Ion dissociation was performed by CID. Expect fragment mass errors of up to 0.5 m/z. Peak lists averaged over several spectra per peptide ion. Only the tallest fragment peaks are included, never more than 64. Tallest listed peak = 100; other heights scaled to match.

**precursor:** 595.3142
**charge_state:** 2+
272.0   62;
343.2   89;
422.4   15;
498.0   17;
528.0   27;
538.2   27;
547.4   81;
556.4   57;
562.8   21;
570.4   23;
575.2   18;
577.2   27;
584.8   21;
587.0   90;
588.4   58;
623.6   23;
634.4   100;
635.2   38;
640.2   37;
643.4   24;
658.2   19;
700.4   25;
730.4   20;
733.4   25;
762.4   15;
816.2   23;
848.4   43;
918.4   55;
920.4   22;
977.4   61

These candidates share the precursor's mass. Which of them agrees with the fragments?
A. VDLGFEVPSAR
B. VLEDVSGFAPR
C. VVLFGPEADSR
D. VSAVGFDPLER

Best fit: B

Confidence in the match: very high, 99%
Ion assignments: 272.0 (y2); 343.2 (y3); 538.2 (b5-H2O); 547.4 (y5); 556.4 (b5); 634.4 (y6); 643.4 (b6); 700.4 (b7); 733.4 (y7); 848.4 (y8); 918.4 (b9); 977.4 (y9)